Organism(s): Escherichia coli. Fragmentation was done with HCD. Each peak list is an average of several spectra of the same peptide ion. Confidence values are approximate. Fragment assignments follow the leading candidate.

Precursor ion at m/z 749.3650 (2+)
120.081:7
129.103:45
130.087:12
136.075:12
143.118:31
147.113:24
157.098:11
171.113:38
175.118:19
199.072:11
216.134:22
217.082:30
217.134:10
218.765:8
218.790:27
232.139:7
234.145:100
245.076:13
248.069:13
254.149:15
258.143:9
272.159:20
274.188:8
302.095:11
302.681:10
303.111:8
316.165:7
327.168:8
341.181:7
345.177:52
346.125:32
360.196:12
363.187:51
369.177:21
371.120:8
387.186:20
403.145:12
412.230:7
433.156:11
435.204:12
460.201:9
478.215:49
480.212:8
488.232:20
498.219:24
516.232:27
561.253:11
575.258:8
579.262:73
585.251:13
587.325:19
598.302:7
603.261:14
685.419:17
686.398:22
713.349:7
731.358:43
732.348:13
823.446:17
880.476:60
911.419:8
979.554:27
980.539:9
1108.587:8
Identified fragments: y1+ at 175.118 | y2+ at 232.139 | y4+ at 360.196 | y6+ at 587.325 | y7+ at 686.398 | y8+ at 823.446 | y8++ at 412.230 | y9+ at 880.476 | y10+ at 979.554 | y11+ at 1108.587 | b3+ at 303.111 | b9+ at 911.419 | b11-NH3++ at 561.253
Call: MGNSEVGHVNLGAGR
Match confidence: confident
Elemental formula: C60H100N22O21S
Intensity explained: 17%
Backbone bonds with an ion: 10 of 14
Protein: 2,3-bisphosphoglycerate-independent phosphoglycerate mutase (gpmI, P37689)
Species: Escherichia coli
Order taken from the database: M1-N3, N10-L11, G12-A13